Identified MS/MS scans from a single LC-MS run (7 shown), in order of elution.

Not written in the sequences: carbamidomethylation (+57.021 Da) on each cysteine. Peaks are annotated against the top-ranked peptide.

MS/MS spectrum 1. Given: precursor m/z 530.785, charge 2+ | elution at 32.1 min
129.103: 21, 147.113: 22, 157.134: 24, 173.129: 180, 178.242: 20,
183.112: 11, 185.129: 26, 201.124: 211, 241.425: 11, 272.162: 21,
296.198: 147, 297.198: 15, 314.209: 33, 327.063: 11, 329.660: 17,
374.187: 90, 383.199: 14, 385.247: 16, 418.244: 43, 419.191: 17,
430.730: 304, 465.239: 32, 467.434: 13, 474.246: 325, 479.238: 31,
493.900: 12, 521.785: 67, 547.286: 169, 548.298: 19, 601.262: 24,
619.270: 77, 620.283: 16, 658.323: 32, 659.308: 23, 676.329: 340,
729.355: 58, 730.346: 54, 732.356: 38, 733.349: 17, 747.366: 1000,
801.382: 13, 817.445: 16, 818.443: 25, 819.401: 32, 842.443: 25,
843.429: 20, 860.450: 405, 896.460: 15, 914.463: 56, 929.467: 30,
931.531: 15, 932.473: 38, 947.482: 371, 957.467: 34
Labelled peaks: y1 +K 147.113, y3 +RD 418.244, y4 +E 547.286, y5 +E 676.329, y6 +A 747.366, y6++ 374.187, y7 +I 860.450, y7++ 430.730, y8 +S 947.482, y8++ 474.246, b2 +LS 201.124, b3 +I 314.209, b4 +A 385.247, b8 914.463, y1-H2O 129.103, y5-H2O 658.323, y5-NH3 659.308, y5-H2O++ 329.660, y6-H2O 729.355, y6-NH3 730.346, y7-H2O 842.443, y7-NH3 843.429, y8-H2O 929.467, y8-H2O++ 465.239, b2-H2O 183.112, b3-H2O 296.198, b8-H2O 896.460, a2 173.129, parent-H2O++ 521.785, int IA-CO 157.134, int IA 185.129, int SIA 272.162
Candidate: LSIAEERDK
Certainty: high, 99%

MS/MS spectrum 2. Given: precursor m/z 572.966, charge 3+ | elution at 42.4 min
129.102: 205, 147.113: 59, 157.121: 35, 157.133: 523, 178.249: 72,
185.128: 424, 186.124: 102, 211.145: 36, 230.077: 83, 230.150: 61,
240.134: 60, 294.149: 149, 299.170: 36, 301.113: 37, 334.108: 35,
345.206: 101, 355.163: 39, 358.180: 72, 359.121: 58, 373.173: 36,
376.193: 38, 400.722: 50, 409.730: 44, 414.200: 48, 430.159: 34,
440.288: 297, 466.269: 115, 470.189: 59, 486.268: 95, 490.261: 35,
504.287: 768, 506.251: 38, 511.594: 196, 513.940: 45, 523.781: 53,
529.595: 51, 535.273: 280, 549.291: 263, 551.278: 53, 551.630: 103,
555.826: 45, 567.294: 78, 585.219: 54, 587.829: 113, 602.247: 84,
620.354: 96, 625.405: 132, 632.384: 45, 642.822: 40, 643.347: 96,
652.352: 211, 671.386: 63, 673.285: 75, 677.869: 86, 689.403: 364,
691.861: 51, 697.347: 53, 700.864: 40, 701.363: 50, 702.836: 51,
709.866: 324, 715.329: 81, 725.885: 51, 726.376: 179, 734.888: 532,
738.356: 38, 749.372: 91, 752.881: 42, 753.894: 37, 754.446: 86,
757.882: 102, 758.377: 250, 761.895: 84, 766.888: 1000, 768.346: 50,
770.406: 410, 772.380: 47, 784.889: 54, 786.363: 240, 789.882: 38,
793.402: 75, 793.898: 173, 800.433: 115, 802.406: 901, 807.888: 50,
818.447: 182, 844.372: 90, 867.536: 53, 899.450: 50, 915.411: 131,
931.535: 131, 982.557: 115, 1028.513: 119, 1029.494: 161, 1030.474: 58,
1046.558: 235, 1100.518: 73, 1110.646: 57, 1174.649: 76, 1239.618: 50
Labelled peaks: y1 +K 147.113, y2 +M(ox) 294.149, y4 +PL 504.287, y5 +K 632.384, y6 +G 689.403, y6++ 345.206, y7 +E 818.447, y7++ 409.730, y8 +L 931.535, y8++ 466.269, y9 +D 1046.558, y9++ 523.781, y10 +K 1174.649, y10++ 587.829, y11++ +E 652.352, y12++ +D 709.866, y13++ +N 766.888, y13+++ 511.594, y14++ +A 802.406, y14+++ 535.273, b2 +LA 185.128, b3 +N 299.170, b4 +D 414.200, b7 +EKD 786.363, b8 +L 899.450, y1-H2O 129.102, y2-CH4SO 230.150, y4-CH4SO 440.288, y6-CH4SO 625.405, y7-CH4SO 754.446, y7-H2O 800.433, y7-H2O++ 400.722, y8-CH4SO 867.536, y9-CH4SO 982.557, y11-CH4SO++ 620.354, y11-H2O++ 643.347, y12-CH4SO++ 677.869, y12-H2O++ 700.864, y13-CH4SO++ 734.888, y13-H2O++ 757.882, y13-NH3++ 758.377, y14-CH4SO++ 770.406, y14-H2O++ 793.402, y14-NH3++ 793.898, a2 157.133, parent-NH3+++ 567.294, int GK 186.124, int PL 211.145, int ND 230.077, int AND 301.113, int DEK-H2O 355.163, int PLM(ox) 358.180, int NDE 359.121, int DEK 373.173, int ANDE 430.159, y12-H2O++ 13C 701.363
Candidate: LANDEKDLEGKPLM(ox)K
Certainty: high, 99%

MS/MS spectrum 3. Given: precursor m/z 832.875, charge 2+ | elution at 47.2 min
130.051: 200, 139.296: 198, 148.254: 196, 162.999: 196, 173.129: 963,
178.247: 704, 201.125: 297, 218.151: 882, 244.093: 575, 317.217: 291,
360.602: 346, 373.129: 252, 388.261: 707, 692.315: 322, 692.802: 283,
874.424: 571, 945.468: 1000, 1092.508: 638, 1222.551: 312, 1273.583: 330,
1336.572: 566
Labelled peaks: y2 +AK 218.151, y3 +V 317.217, y4 +A 388.261, y8 874.424, y9 +A 945.468, y10 +M(ox) 1092.508, y12 +DE 1336.572, b2 +SL 201.125, a2 173.129, int QD 244.093
Candidate: SLQDEM(ox)ANQDEAVAK
Certainty: high, 99%

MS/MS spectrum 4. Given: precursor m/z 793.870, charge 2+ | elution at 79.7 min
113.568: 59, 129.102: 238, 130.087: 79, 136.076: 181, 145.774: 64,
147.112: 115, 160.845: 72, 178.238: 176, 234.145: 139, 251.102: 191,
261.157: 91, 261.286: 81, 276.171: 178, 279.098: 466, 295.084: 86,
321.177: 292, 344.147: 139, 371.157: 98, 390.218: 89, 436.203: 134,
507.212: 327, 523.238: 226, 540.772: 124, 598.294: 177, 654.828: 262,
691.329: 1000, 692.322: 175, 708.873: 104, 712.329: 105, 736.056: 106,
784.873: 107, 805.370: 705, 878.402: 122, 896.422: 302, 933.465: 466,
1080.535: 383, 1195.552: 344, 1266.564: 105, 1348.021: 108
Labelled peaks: y1 +K 147.112, y2 +S 234.145, y3 +S 321.177, y4 +D 436.203, y5 +S 523.238, y7 +PA 691.329, y8 +N 805.370, y9 +K 933.465, y10 +F 1080.535, y10++ 540.772, y11 +D 1195.552, y11++ 598.294, y12++ +L 654.828, y13++ +D 712.329, b2 +YD 279.098, b4 +LD 507.212, b7 +FKN 896.422, b11 1266.564, y1-H2O 129.102, y1-NH3 130.087, b7-H2O 878.402, a2 251.102, parent-H2O++ 784.873, int FK 276.171, int DLD 344.147, int PASD 371.157, Imm-Y 136.076
Candidate: YDLDFKNPASDSSK
Certainty: high, 99%

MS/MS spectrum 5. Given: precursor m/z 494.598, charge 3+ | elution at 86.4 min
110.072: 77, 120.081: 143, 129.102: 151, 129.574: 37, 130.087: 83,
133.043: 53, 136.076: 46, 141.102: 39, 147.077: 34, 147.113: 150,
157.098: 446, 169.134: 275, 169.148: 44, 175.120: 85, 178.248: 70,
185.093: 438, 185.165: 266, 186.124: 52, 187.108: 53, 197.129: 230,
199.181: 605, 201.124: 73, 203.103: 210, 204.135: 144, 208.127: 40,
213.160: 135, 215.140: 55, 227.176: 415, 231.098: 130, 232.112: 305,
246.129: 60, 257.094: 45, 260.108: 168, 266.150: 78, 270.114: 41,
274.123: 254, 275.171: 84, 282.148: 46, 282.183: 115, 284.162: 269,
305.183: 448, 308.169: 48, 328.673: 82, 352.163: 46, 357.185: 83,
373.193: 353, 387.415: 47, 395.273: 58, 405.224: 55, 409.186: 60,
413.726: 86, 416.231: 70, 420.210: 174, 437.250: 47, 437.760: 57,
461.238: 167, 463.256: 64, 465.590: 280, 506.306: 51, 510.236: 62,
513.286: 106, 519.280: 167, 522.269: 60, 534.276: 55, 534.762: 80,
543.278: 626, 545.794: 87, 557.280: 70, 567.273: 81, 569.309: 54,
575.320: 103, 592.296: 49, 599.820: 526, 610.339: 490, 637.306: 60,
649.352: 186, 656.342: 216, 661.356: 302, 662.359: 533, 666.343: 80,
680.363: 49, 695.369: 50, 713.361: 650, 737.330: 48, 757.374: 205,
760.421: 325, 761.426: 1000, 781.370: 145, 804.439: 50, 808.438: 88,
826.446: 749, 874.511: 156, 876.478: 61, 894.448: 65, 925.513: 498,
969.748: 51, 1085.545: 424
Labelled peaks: y1 +K 147.113, y2 +G 204.135, y3 +T 305.183, y4 +D 420.210, y5 +V 519.280, y6++ +H 328.673, y7 +G 713.361, y7++ 357.185, y8++ +L 413.726, y9 +V 925.513, y9++ 463.256, y10 +C 1085.545, y10++ 543.278, y11++ +I 599.820, y12++ +V 649.352, y13+++ +P 465.590, b2 +SP 185.093, b3 +V 284.162, b5 +IC 557.280, b6 +V 656.342, b8 +LG 826.446, y1-H2O 129.102, y1-NH3 130.087, y2-H2O 186.124, y2-NH3 187.108, y10-H2O++ 534.276, y10-NH3++ 534.762, b3-H2O 266.150, b8-H2O 808.438, a2 157.098, int PV-CO 169.134, int VI-CO 185.165, int PV 197.129, int VI 213.160, int CV-CO 232.112, int IC-CO 246.129, int CV 260.108, int IC 274.123, int HVD 352.163, int VIC 373.193, int GHVD 409.186, Imm-H 110.072, Imm-C(cam) 133.043
Candidate: SPVICVLGHVDTGK
Certainty: high, 99%
Apparently also in the isolation window: LLVSLGEAGK (2+), giving b2 227.176, y3 275.171, y5 461.238, y7 661.356, y8 760.421

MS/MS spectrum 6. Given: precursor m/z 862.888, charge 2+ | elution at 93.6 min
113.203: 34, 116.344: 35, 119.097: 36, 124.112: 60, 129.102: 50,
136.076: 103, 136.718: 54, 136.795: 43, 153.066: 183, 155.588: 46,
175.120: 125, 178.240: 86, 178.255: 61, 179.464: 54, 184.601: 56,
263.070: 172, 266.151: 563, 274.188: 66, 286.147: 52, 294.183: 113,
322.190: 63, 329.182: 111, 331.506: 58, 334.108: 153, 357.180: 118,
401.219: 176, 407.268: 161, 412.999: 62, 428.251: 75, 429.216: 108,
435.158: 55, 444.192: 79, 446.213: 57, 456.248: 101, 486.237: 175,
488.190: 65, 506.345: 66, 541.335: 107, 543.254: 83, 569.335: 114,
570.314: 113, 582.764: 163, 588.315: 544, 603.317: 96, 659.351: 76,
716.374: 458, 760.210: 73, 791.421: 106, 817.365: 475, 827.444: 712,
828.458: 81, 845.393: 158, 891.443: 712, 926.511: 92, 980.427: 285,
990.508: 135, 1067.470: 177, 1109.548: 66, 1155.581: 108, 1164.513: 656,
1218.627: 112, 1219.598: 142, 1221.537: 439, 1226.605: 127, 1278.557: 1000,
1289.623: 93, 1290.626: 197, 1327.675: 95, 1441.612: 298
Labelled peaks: y1 +R 175.120, y2 +V 274.188, y7 891.443, y8 +V 990.508, y11 +AND 1290.626, b2 +M(ox)D 263.070, b3 +A 334.108, b4 +T 435.158, y7-CH4SO 827.444, y8-CH4SO 926.511, y10-CH4SO 1155.581, y12-CH4SO 1327.675
Candidate: M(ox)DATANDVPPM(ox)FEVR
Certainty: high, 99%

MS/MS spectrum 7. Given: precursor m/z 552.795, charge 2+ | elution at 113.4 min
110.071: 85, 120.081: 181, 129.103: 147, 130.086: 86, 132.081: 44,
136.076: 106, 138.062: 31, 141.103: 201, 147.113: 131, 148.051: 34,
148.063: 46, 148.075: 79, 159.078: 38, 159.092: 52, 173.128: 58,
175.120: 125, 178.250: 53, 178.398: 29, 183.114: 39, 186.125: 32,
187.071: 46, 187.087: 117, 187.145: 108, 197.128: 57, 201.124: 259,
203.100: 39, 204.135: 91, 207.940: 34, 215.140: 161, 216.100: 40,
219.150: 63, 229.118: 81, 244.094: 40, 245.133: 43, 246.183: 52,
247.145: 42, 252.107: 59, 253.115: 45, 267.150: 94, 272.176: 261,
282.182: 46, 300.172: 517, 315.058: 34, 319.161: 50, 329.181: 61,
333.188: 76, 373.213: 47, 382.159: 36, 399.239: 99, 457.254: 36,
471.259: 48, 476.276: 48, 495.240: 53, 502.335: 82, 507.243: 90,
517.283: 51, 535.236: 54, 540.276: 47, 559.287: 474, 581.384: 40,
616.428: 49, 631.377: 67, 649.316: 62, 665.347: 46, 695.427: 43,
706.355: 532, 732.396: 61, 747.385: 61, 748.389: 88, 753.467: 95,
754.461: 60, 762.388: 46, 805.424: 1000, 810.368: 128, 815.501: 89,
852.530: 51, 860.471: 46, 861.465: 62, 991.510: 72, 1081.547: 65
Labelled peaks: y1 +R 175.120, y3 +GT 333.188, y5 +PE 559.287, y6 +F 706.355, y7 +V 805.424, y8 +W 991.510, b2 +LW 300.172, b3 +V 399.239, a2 272.176, int GT 159.078, int EG 187.071, int VF-CO 219.150, int VF 247.145, Imm-F 120.081, Imm-W 159.092
Candidate: LWVFPEGTR
Certainty: high, 99%

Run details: The sample analysed here came from Caenorhabditis elegans. Enzyme: trypsin. Peptides were fragmented with HCD and the spectra were recorded on Orbitrap Fusion Lumos.